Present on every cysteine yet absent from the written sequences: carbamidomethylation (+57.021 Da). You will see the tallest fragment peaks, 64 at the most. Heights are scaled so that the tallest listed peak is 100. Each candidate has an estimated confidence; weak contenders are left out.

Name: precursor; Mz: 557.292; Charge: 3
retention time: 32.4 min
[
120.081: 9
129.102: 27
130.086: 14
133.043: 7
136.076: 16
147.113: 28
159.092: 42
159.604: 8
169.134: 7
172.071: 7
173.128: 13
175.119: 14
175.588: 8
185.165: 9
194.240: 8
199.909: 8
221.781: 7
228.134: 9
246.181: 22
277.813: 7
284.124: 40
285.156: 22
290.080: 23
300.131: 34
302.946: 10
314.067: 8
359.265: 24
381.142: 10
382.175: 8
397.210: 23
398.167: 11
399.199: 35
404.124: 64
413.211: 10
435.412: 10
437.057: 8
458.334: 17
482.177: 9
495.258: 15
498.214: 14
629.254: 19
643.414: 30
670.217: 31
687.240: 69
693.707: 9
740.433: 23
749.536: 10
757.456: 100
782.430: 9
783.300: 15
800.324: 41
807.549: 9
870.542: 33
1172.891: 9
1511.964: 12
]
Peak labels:
- 147.113: y1
- 246.181: y2
- 359.265: y3
- 458.334: y4
- 643.414: y6
- 757.456: y7
- 870.542: y8
- 290.080: b2
- 404.124: b3
- 687.240: b6
- 800.324: b7
- 129.102: y1-H2O
- 130.086: y1-NH3
- 740.433: y7-NH3
- 670.217: b6-NH3
- 783.300: b7-NH3
- 133.043: a1
- 172.071: int. NG
- 228.134: int. LN
- 284.124: int. PGE
- 285.156: int. LNG
- 300.131: int. NGQ
- 397.210: int. PGEL
- 398.167: int. ENPG
- 399.199: int. NGQV
- 413.211: int. LNGQ
Suggested sequence: CENPGELLNGQVIVK
Confidence: 0.99
Modifications: only the fixed ones
Elemental formula: C71H120N20O24S
Monoisotopic mass: 1668.8505 Da
Share of listed intensity explained: 70%
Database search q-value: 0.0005
Precursor neutral mass: 1668.854 Da
Stretches of unproven order: C1-E2, P4-E6, G10-Q11

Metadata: Cleaved with trypsin. Instrument = Q Exactive.